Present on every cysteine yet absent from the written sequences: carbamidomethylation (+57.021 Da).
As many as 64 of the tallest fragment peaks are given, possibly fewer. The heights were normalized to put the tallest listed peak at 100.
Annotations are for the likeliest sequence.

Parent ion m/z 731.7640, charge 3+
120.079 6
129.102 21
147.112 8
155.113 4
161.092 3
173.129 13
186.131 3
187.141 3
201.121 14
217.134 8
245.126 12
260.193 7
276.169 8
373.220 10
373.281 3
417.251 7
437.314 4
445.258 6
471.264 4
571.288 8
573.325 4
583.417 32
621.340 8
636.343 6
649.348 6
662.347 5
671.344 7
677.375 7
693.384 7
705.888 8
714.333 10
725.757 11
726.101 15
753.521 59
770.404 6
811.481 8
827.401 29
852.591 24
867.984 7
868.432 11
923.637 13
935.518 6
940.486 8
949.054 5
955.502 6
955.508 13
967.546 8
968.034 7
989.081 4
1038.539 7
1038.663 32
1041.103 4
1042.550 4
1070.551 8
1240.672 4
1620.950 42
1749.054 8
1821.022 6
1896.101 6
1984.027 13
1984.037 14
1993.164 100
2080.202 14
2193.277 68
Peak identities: 147.112 [y1 +K]; 260.193 [y2 +I]; 373.281 [y3 +L]; 187.141 [y3^2]; 583.417 [y5 +PI]; 753.521 [y7 +GL]; 852.591 [y8 +V]; 923.637 [y9 +A]; 1038.663 [y10 +D]; 1620.950 [y15]; 1749.054 [y16 +K]; 1896.101 [y17 +F]; 1993.164 [y18 +P]; 2080.202 [y19 +S]; 201.121 [b2 +LS]; 671.344 [b12^2]; 1821.022 [b17]; 967.546 [b18^2 +L]; 129.102 [y1-H2O]; 662.347 [b12-H2O^2]; 173.129 [a2]; 725.757 [parent-H2O^3]; 726.101 [parent-NH3^3]; 2193.277 [parent]; 276.169 [FK internal]; 373.220 [PFK internal]; 437.314 [LPIL internal]; 120.079 [immonium F]
Call: LSPFKPWNGKDAVGLPILIK - very strong, 99%
Error: -0.9 ppm
Share of listed intensity explained: 66%
Bonds covered: 13 of 19
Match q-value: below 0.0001

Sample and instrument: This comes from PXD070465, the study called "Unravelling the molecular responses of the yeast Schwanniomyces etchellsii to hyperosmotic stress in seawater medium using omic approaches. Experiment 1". Experimental condition: organism: Schwanniomyces etchellsii; strain: CECT 11406; material: yeast cells. Cleavage enzyme: trypsin. MS/MS acquired on TripleTOF 6600+.